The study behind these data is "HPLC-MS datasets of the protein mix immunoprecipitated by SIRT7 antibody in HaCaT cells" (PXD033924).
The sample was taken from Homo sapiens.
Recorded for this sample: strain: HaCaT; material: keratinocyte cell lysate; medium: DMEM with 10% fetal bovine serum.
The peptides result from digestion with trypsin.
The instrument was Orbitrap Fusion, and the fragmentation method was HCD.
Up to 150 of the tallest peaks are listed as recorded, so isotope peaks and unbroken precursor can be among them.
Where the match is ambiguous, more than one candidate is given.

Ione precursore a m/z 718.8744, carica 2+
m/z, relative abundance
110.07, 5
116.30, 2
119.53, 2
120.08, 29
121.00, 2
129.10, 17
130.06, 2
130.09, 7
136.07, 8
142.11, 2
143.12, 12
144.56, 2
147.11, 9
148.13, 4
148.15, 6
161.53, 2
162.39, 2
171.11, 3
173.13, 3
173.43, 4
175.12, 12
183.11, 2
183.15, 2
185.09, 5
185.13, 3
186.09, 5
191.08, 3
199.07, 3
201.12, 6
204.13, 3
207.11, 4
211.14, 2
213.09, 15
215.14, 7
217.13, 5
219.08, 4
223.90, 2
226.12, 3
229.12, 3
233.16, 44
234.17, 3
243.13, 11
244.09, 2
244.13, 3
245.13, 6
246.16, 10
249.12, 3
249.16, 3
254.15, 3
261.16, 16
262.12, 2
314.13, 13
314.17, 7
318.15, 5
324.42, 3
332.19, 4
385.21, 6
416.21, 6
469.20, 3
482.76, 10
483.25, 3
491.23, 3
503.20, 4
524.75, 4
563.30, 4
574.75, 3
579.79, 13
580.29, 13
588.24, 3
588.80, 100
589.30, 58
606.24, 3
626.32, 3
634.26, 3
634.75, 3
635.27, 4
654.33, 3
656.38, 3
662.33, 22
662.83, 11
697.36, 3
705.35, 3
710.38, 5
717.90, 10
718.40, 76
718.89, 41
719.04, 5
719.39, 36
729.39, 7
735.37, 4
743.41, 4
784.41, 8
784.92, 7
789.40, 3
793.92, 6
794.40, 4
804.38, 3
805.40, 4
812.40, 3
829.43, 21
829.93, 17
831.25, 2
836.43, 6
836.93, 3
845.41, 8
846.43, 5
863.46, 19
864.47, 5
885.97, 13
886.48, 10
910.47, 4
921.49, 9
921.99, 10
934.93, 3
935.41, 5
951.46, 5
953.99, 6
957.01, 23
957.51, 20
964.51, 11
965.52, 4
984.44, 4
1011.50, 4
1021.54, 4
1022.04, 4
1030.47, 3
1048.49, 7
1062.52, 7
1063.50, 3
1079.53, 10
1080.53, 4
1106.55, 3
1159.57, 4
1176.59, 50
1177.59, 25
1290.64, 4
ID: LFPDTPLALDANK and a sodium ion in place of a proton (+21.982 Da), position not fixed by the fragments [90%]
Observed mass: 1435.734 Da
Fragment annotation: 147.11 y1 +K, 332.19 y3 +AN, 469.20 y4 +D(+21.98), 863.46 y8, 964.51 y9 +T, 482.76 y9^2+, 1079.53 y10 +D, 588.80 y11^2+ +P, 662.33 y12^2+ +F, 261.16 b2 +LF, 1176.59 b11, 1290.64 b12 +N, 129.10 y1-H2O, 130.09 y1-NH3, 244.13 y2-NH3, 846.43 y8-NH3, 1159.57 y11-NH3, 579.79 y11-H2O^2+, 580.29 y11-NH3^2+, 233.16 a2, 183.15 int PL-CO, 185.09 int PD-CO, 185.13 int LA, 186.09 int AN, 211.14 int PL, 213.09 int PD, 217.13 int FP-CO, 245.13 int FP, 314.13 int PDT, 120.08 imm. F, 234.17 a2 M+1, 483.25 y9^2+ M+1, 589.30 y11^2+ M+1, 662.83 y12^2+ M+1, 864.47 y8 M+1, 965.52 y9 M+1, 1080.53 y10 M+1, 1177.59 b11 M+1